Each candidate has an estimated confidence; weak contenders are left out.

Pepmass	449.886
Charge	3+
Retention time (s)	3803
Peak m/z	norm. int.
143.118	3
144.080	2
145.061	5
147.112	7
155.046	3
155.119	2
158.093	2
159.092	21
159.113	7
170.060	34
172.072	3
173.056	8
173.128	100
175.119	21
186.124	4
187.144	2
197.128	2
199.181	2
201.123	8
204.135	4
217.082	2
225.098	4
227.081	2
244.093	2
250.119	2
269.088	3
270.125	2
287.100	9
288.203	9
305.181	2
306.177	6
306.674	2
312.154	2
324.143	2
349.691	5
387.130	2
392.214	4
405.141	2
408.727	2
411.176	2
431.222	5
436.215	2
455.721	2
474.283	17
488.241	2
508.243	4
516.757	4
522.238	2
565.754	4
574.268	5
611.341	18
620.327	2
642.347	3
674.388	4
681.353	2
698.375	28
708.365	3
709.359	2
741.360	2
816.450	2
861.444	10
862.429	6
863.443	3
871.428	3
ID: SLDGNYSHWIR (99%)
Molecular formula: C60H86N18O18; Calculated mass: 1346.6367 Da; Intensity explained: 69%; Source protein: Activator of Hsp90 ATPase homologue 1/2-like C-terminal domain-containing protein (Rmet_1798, Q1LME9); Residues: 78-88; Measured neutral mass: 1346.636 Da; Order taken from the database: S1-L2
Peak identities: 175.119: y1; 288.203: y2; 474.283: y3; 611.341: y4; 306.177: y4^2; 698.375: y5; 349.691: y5^2; 861.444: y6; 431.222: y6^2; 488.241: y7^2; 516.757: y8^2; 574.268: y9^2; 201.123: b2; 158.093: y1-NH3; 681.353: y5-NH3; 508.243: y8-NH3^2; 565.754: y9-NH3^2; 173.128: a2; 145.061: int DG-CO; 172.072: int GN; 173.056: int DG; 225.098: int SH; 287.100: int DGN; 324.143: int HW; 411.176: int SHW; 159.092: immonium W

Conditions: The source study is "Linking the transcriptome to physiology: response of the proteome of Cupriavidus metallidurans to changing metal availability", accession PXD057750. Source organism: Cupriavidus metallidurans CH34. Sample details: medium: Tris-buffered mineral salt medium with sodium gluconate. Digestion of the proteins employed trypsin. How were the spectra acquired? On Orbitrap Exploris 480, using HCD.